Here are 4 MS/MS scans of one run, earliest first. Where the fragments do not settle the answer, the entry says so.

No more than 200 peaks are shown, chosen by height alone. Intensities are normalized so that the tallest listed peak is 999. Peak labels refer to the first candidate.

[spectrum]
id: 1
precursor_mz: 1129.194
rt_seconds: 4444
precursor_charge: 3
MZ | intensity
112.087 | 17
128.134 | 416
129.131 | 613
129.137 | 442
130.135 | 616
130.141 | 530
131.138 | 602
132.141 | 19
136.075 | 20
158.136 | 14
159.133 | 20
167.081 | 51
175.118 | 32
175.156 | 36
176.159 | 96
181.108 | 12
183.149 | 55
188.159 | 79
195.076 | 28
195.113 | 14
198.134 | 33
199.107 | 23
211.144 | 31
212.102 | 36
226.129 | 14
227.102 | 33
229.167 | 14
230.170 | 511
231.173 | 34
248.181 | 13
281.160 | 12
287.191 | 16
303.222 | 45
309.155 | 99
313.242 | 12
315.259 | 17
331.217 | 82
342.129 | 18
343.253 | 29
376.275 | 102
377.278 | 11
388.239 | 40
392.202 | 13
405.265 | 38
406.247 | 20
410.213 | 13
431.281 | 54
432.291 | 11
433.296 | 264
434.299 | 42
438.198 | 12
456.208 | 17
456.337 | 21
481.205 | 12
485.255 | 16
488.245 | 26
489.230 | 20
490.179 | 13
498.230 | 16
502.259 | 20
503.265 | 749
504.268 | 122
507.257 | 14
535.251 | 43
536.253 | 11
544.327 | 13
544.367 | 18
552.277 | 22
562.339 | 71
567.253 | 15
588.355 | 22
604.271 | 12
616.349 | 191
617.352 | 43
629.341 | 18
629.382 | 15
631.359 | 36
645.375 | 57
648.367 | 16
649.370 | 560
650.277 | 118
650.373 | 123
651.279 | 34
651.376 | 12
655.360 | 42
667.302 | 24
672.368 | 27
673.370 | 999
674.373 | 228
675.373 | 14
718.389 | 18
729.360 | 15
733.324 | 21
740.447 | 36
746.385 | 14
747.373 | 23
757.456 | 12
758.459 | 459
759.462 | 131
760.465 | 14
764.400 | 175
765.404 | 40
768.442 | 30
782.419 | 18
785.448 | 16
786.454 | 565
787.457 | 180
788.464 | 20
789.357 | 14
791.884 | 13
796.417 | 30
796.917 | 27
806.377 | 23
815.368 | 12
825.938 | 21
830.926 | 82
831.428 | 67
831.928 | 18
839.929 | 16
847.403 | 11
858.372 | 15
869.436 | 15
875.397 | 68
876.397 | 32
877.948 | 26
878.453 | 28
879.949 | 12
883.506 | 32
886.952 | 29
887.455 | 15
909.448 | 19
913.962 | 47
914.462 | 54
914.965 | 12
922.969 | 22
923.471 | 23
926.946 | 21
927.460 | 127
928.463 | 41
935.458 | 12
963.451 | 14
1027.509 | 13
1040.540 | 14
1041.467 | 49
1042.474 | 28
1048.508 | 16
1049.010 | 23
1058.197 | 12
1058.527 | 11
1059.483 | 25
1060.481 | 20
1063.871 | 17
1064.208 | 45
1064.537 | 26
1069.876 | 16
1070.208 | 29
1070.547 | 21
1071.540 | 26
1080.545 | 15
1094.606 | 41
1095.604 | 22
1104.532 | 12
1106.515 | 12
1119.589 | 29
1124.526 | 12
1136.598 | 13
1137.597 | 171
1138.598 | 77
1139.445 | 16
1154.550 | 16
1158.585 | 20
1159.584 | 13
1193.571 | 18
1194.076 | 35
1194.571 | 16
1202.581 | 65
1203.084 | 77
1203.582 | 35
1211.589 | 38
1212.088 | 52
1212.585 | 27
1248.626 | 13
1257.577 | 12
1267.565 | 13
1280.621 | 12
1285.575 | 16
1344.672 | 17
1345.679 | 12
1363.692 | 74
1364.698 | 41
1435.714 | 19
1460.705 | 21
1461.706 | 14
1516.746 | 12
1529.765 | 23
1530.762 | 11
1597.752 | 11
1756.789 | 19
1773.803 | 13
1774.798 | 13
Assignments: y1 at 376.275; y2 at 433.296; y3 at 562.339; y4 at 649.370; y5 at 764.400; b1 at 331.217; b2 at 388.239; b3 at 503.265; b4 at 616.349; b5 at 673.370; b6 at 786.454; b7 at 883.506; b9 at 1094.606; b12 at 1435.714; b13 2+ at 796.417; b14 2+ at 839.929; y3-H2O at 544.327; y4-H2O at 631.359; y5-H2O at 746.385; y5-NH3 at 747.373; b3-H2O at 485.255; b5-H2O at 655.360; b6-H2O at 768.442; b14-H2O 2+ at 830.926; b15-NH3 2+ at 879.949; b16-H3PO4 2+ at 922.969; b16-NH3 2+ at 963.451; b19-H2O 2+ at 1124.526; a1 at 303.222; a4 at 588.355; a5 at 645.375; a6 at 758.459; internal-IP-CO at 183.149; internal-PP at 195.113; internal-PE-CO at 199.107; internal-IP at 211.144; internal-PN at 212.102; internal-PE at 227.102; internal-PPN at 309.155; internal-PED at 342.129; internal-PNPE at 438.198; internal-PEDR at 498.230; internal-PPNPE at 535.251; internal-PPNPED at 650.277; imm R-NH3 at 112.087; imm Y at 136.075; intact tag at 230.170; reporter at 128.134; reporter at 129.131; reporter at 129.137; reporter at 130.135; reporter at 130.141; reporter at 131.138; reporter 13C at 132.141; intact tag 13C at 231.173; y1 13C at 377.278; y2 13C at 434.299; b3 13C at 504.268; internal-PPNPE 13C at 536.253; b4 13C at 617.352; y4 13C at 650.373; internal-PPNPED 13C at 651.279; y4 13C2 at 651.376; b5 13C at 674.373; b5 13C2 at 675.373; a6 13C at 759.462; a6 13C2 at 760.465; y5 13C at 765.404; b6 13C at 787.457; b6 13C2 at 788.464; b13 2+ 13C at 796.917; b14-H2O 2+ 13C at 831.428; b14-H2O 2+ 13C2 at 831.928; b16-H3PO4 2+ 13C at 923.471; b9 13C at 1095.604
Best match: (+229.16)-TGDLGIPPNPEDRSPS(+79.97)PEPIY(+79.97)N(+0.98)SEGK(+229.16)
Confidence in the match: 0.85
Elemental formula: C135[13C]8H225N33[15N]2O55P2 | Share of listed intensity explained: 76% | Bonds covered: 16 of 25 | Species: Homo sapiens | Order not shown by the fragments: P8-N9, P10-D12, P15-Y21

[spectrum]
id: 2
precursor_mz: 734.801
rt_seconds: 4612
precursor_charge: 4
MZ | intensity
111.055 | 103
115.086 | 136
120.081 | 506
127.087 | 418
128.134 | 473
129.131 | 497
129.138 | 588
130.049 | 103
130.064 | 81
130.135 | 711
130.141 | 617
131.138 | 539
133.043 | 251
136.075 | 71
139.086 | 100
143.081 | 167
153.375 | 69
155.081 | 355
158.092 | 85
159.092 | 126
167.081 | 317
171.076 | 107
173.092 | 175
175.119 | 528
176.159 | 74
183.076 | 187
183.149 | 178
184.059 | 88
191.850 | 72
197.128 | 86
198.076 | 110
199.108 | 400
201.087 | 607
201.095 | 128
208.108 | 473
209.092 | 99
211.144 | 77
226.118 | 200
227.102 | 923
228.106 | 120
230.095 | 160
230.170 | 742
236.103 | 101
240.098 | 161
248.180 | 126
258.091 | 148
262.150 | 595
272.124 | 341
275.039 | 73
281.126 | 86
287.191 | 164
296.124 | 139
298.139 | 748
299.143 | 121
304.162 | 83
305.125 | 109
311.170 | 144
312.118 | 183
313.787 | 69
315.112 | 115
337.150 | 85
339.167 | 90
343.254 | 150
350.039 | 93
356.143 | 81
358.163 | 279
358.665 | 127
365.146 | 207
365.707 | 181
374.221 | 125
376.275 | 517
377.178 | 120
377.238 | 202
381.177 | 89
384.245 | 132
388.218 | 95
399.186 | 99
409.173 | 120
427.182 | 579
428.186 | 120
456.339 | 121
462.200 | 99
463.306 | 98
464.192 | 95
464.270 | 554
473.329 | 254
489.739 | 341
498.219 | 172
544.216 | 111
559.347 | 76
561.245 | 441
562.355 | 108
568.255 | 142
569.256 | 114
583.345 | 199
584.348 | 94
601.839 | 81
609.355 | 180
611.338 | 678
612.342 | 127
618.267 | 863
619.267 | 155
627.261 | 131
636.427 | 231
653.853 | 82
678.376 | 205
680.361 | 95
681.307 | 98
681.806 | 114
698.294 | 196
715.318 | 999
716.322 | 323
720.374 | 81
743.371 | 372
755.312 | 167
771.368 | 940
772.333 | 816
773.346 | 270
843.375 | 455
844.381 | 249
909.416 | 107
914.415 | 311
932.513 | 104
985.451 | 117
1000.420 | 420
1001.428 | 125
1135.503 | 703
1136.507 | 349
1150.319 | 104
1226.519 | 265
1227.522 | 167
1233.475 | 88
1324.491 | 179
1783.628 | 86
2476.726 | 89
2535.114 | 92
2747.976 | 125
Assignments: y1 at 175.119; y2 at 304.162; y3 at 464.192; y4 at 561.245; y4 2+ at 281.126; y5 at 618.267; y6 at 715.318; y6 2+ at 358.163; y7 at 772.333; y8 at 843.375; y9 at 914.415; y10 at 985.451; b1 at 377.238; b2 at 464.270; b3 at 611.338; b4 at 771.368; b8 at 1324.491; y1-NH3 at 158.092; y4-NH3 at 544.216; y4-H2O 2+ at 272.124; y6-NH3 at 698.294; y7-NH3 at 755.312; b6-H3PO4 at 1000.420; b8-H3PO4 at 1226.519; a3 at 583.345; a4 at 743.371; internal-AGP at 226.118; internal-PEA at 298.139; internal-GPC(+57.02) at 315.112; internal-EPE at 356.143; internal-EPEA at 427.182; internal-PEAEA at 498.219; internal-PEAEAE at 627.261; imm F at 120.081; imm C(cam) at 133.043; intact tag at 230.170; reporter at 128.134; reporter at 129.131; reporter at 129.138; reporter at 130.135; reporter at 130.141; reporter at 131.138; internal-PEA 13C at 299.143; y6 2+ 13C at 358.665; internal-EPEA 13C at 428.186; a3 13C at 584.348; b3 13C at 612.342; y5 13C at 619.267; y6 13C at 716.322; y8 13C at 844.381; b6-H3PO4 13C at 1001.428; b8-H3PO4 13C at 1227.522
Best match: (+229.16)-FSFC(+57.02)C(+57.02)S(+79.97)PEPEAEAEAAAGPGPC(+57.02)ER isolated at M+1
Confidence in the match: 0.99
Elemental formula: C117[13C]4H181N31[15N]O45PS3 | Share of listed intensity explained: 55% | Bonds covered: 15 of 23 | Species: Homo sapiens | Order not shown by the fragments: C5-E8, P9-E14

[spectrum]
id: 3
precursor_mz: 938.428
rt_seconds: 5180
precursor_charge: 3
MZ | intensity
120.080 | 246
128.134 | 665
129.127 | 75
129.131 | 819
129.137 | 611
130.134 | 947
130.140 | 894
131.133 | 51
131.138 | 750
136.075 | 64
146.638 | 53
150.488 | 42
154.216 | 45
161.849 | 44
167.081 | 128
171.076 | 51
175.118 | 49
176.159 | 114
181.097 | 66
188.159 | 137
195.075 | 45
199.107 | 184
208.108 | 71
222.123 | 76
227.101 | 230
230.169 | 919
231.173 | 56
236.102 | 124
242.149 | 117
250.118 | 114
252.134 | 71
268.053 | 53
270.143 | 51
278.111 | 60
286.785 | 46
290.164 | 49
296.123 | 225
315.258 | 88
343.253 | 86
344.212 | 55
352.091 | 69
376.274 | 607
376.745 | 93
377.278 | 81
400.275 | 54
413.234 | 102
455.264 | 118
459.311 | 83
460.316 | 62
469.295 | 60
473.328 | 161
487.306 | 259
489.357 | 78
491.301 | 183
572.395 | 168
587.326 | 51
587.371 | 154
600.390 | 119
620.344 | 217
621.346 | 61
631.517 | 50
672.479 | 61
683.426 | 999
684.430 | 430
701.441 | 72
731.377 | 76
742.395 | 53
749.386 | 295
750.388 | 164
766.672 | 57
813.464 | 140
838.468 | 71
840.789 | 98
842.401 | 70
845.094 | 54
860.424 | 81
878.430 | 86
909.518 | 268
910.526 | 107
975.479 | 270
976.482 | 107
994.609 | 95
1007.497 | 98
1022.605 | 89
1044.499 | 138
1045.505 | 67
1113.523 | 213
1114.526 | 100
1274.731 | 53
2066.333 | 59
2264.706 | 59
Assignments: y1 at 376.274; y2 at 491.301; y3 at 620.344; y4 at 749.386; y5 at 878.430; y6 at 975.479; b1 at 343.253; b2 at 400.275; b3 at 487.306; b4 at 600.390; b7 at 1007.497; y4-H2O at 731.377; y5-H2O at 860.424; y7-H3PO4 at 1044.499; b3-H2O at 469.295; b5-H3PO4 at 683.426; b7-H3PO4 at 909.518; b8-H3PO4 at 1022.605; a1 at 315.258; a3 at 459.311; a4 at 572.395; internal-PE-CO at 199.107; internal-PE at 227.101; internal-PSS(+79.97) at 352.091; intact tag at 230.169; reporter at 128.134; reporter at 129.127; reporter at 129.131; reporter at 129.137; reporter at 130.134; reporter at 130.140; reporter at 131.133; reporter at 131.138; intact tag 13C at 231.173; y1 13C at 377.278; y3 13C at 621.346; b5-H3PO4 13C at 684.430; y4 13C at 750.388; b7-H3PO4 13C at 910.526; y6 13C at 976.482; y7-H3PO4 13C at 1045.505
Best match: (+229.16)-LGSLT(+79.97)PEIVST(+79.97)PSS(+79.97)PEEEDK(+229.16)
Confidence in the match: 0.50
Other contenders: (+229.16)-LGSLT(+79.97)PEIVS(+79.97)TPSS(+79.97)PEEEDK(+229.16) [0.25]; (+229.16)-LGSLT(+79.97)PEIVSTPS(+79.97)S(+79.97)PEEEDK(+229.16) [0.20]
Same sequence; the site is what is uncertain.
Species: Homo sapiens

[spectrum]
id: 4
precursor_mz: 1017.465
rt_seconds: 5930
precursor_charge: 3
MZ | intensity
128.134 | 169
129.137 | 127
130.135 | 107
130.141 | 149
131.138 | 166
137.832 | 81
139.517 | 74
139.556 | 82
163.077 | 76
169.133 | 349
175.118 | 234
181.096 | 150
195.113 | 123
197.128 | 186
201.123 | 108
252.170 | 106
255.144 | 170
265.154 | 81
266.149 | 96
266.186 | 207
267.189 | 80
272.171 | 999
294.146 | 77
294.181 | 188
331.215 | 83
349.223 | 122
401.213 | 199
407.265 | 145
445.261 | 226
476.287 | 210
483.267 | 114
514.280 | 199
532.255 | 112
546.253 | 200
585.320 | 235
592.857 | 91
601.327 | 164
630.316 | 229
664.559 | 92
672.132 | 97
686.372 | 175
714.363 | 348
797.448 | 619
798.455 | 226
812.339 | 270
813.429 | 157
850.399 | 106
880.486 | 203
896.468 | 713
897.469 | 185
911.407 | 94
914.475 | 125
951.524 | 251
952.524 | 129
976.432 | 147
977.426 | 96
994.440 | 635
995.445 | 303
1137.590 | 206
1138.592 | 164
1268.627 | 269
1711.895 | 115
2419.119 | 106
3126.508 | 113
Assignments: y1 at 175.118; y2 at 272.171; y3 at 401.213; y5 at 601.327; y7 at 797.448; b1 at 331.215; b2 at 445.261; b5 at 812.339; b6 at 911.407; y2-NH3 at 255.144; y8-H3PO4 at 880.486; y9-H3PO4 at 951.524; y11-H3PO4 at 1137.590; y12-H3PO4 at 1268.627; b3-H3PO4 at 514.280; b4-H3PO4 at 585.320; b5-H3PO4 at 714.363; b6-H3PO4 at 813.429; b7-H3PO4 at 994.440; internal-PV-CO at 169.133; internal-PP at 195.113; internal-PV at 197.128; internal-LS at 201.123; internal-PPV at 294.181; internal-PPVL at 407.265; reporter at 128.134; reporter at 129.137; reporter at 130.135; reporter at 130.141; reporter at 131.138; y7 13C at 798.455; y9-H3PO4 13C at 952.524; b7-H3PO4 13C at 995.445; y11-H3PO4 13C at 1138.592
Best match: (+229.16)-TNS(+79.97)AEVT(+79.97)PPVLSVMGEAT(+79.97)PVSIEPR
Confidence in the match: 0.65
Other contenders: (+229.16)-TNS(+79.97)AEVTPPVLS(+79.97)VMGEAT(+79.97)PVSIEPR [0.35]
Same sequence; the site is what is uncertain.
Species: Homo sapiens

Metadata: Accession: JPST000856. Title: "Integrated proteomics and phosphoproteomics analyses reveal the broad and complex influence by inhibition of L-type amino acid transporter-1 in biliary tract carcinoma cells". Origin (species): Homo sapiens. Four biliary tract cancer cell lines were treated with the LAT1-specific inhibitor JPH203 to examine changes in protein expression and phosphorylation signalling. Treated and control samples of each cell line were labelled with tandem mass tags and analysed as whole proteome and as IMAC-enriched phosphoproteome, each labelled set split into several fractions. Protease: trypsin. Source instrument: Q Exactive.